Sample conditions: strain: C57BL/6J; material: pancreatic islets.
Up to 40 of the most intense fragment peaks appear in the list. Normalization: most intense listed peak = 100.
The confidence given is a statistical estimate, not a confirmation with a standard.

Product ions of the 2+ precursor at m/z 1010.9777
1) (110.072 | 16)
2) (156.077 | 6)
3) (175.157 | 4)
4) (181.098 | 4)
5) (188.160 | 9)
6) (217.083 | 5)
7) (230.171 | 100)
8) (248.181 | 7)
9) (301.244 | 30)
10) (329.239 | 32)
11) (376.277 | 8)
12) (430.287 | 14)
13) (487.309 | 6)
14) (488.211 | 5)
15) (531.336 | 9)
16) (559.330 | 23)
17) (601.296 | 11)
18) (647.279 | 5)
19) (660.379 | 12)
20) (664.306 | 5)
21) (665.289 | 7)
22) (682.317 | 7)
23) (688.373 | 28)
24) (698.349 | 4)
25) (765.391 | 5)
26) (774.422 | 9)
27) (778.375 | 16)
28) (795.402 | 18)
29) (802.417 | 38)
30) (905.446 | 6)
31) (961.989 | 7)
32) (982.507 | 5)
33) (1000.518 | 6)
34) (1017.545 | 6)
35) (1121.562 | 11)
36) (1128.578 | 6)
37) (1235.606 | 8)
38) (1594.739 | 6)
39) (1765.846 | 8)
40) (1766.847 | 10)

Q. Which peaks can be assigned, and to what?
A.
- 329.239: b1 +[TMT6plex]-V
- 430.287: b2 +T
- 559.330: b3 +E
- 688.373: b4 +E
- 802.417: b5 +N
- 1000.518: b7 +PT
- 1128.578: b8 +Q
- 601.296: y5-H3PO4
- 698.349: y6-H3PO4
- 795.402: y7-H3PO4
- 1121.562: y10-H3PO4
- 1235.606: y11-H3PO4
- 1594.739: y14-H3PO4
- 982.507: b7-H2O
- 301.244: a1
- 531.336: a3
- 660.379: a4
- 774.422: a5
- 961.989: precursor-H3PO4^2
- 230.171: cleaved tag

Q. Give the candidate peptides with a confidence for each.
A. [TMT6plex]-VTEENPTQPPS[Phospho]REDL (99%)

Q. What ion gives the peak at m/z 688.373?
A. m/z 688.373 = b4; the first 4 residues (VTEE), charge 1+.